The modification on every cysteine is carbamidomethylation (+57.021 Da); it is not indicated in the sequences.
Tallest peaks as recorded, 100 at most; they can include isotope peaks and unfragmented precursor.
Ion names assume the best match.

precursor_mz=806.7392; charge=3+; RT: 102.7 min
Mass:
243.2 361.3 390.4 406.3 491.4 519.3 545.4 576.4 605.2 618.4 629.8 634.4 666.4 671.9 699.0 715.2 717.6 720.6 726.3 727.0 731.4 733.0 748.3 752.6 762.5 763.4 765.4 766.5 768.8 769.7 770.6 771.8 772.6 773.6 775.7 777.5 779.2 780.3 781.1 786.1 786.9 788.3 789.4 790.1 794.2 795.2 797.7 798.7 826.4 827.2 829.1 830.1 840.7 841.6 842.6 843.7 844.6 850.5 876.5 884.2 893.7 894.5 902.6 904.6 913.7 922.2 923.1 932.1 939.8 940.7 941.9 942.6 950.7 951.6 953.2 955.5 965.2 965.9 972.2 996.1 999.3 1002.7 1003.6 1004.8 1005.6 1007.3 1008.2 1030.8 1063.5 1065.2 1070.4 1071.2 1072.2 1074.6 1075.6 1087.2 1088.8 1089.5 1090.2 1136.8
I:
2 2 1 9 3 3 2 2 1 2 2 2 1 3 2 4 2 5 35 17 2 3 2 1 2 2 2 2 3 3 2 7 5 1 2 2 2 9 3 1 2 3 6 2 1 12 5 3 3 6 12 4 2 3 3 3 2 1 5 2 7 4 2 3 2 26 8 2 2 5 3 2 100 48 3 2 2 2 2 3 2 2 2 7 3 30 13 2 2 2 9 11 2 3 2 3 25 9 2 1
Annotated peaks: y15++ at 829.1 | y17++ at 922.2 | y18++ at 950.7 | y19++ at 1007.3 | y20+++ at 726.3 | b2 at 243.2 | b3 at 406.3 | b4 at 519.3 | b8 at 876.5 | b20++ at 1087.2 | y9-H2O at 1070.4 | y20++ or y9 at 1088.8
Candidate sequences:
* LEYLGGENNGIAVISMERPEAR [99%]
Chemical formula: C103H168N30O35S; Theoretical neutral mass: 2417.2009 Da; Error: -2.1 ppm; Matched intensity: 43%; Measured neutral mass: 2417.196 Da

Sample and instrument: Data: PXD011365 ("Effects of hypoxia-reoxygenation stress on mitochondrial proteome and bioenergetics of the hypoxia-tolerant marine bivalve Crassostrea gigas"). Organism of origin: Magallana gigas. For digestion, trypsin was used. Method used for fragmentation: CID. Low-resolution MS/MS; allow 0.5 m/z on fragment masses.